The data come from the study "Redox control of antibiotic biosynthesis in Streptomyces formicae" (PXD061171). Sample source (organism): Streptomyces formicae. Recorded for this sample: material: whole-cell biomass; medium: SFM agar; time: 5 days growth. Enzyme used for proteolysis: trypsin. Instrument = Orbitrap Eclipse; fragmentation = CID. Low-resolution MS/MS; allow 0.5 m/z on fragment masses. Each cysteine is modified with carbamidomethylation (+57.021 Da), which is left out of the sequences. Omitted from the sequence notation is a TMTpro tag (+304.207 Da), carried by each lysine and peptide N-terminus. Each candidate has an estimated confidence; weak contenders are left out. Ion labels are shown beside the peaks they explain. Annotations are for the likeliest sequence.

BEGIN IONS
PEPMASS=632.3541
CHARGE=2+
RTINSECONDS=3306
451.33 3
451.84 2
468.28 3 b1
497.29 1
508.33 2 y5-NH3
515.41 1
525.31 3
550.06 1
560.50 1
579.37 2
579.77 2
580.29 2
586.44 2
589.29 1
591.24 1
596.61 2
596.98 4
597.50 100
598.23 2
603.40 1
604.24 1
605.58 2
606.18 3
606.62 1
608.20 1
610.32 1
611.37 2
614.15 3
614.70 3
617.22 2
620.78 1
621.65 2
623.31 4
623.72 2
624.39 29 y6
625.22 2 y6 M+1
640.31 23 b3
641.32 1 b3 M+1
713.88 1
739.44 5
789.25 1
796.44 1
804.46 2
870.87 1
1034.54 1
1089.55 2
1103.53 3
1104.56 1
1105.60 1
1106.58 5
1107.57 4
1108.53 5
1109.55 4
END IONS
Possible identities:
  YGDVPGPVR - secure, 99%
Calculated monoisotopic mass: 1262.6944 Da; Error: -0.6 ppm; Matched intensity: 24%; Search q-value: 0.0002; Measured neutral mass: 1262.694 Da